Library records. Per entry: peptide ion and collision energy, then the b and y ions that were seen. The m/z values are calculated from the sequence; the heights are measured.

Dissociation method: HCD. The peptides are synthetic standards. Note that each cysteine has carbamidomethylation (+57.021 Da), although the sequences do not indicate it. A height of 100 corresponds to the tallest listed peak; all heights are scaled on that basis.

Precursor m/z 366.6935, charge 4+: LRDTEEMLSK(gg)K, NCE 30
[147.113]=28 (y1+)
[193.113]=5 (b3++)
[197.127]=6 (y4+++)
[243.637]=5 (b4++)
[270.192]=15 (b2+)
[295.187]=7 (y4++)
[372.680]=6 (b6++)
[385.219]=32 (b3+)
[389.251]=31 (y2+)
[476.283]=100 (y3+)
[486.267]=72 (b4+)
[589.367]=52 (y4+)
[615.310]=56 (b5+)
[720.407]=12 (y5+)
[744.352]=55 (b6+)
[875.393]=11 (b7+)

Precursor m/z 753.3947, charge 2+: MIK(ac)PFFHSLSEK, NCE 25
[147.113]=3 (y1+)
[245.132]=4 (b2+)
[363.187]=2 (y3+)
[415.237]=48 (b3+)
[546.280]=5 (y9++)
[563.304]=3 (y5+)
[631.332]=53 (y10++)
[687.874]=3 (y11++)
[700.362]=5 (y6+)
[994.499]=2 (y8+)
[1091.552]=100 (y9+)
[1261.658]=11 (y10+)
[1359.677]=2 (b11+)

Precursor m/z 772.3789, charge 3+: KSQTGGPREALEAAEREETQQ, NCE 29
[147.076]=71 (y1+)
[216.134]=6 (b2+)
[563.304]=12 (b11++)
[627.826]=24 (b12++)
[663.344]=12 (b13++)
[790.369]=12 (y6+)
[907.437]=6 (y16++)
[935.948]=24 (y17++)
[970.477]=18 (b18++)
[986.472]=35 (y18++)
[990.449]=12 (y8+)
[1021.001]=18 (b19++)
[1050.501]=24 (y19++)
[1061.486]=12 (y9+)
[1085.030]=47 (b20++)
[1094.017]=100 (y20++)
[1190.528]=6 (y10+)

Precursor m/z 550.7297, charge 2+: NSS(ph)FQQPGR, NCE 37
[175.119]=17 (y1+)
[202.082]=10 (b2+)
[232.140]=6 (y2+)
[293.159]=3 (y5++)
[329.193]=100 (y3+)
[369.081]=3 (b3+)
[457.252]=50 (y4+)
[585.310]=41 (y5+)
[732.379]=51 (y6+)

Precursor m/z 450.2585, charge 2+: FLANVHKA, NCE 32
[218.150]=18 (y2+)
[261.160]=27 (b2+)
[284.664]=3 (y5++)
[320.182]=5 (y6++)
[332.197]=2 (b3+)
[355.209]=44 (y3+)
[376.724]=11 (y7++)
[446.240]=2 (b4+)
[454.277]=9 (y4+)
[568.320]=21 (y5+)
[639.357]=100 (y6+)
[752.441]=21 (y7+)

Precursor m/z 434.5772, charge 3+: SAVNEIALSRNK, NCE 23
[131.081]=23 (y2++)
[159.076]=17 (b2+)
[258.145]=3 (b3+)
[344.709]=1 (y6++)
[401.251]=3 (y7++)
[465.772]=5 (y8++)
[501.230]=1 (b5+)
[504.289]=2 (y4+)
[522.793]=40 (y9++)
[572.328]=100 (y10++)
[607.846]=12 (y11++)
[617.373]=3 (y5+)
[688.410]=5 (y6+)
[801.494]=2 (y7+)

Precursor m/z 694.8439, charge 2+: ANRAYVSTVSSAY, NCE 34
[182.081]=81 (y1+)
[253.118]=51 (y2+)
[338.182]=11 (b6++)
[340.150]=3 (y3+)
[342.188]=10 (b3+)
[413.226]=8 (b4+)
[432.222]=8 (b8++)
[576.289]=33 (b5+)
[604.307]=3 (b12++)
[675.357]=53 (b6+)
[762.389]=28 (b7+)
[863.437]=100 (b8+)
[962.505]=36 (b9+)
[1049.537]=20 (b10+)
[1136.569]=18 (b11+)
[1207.607]=10 (b12+)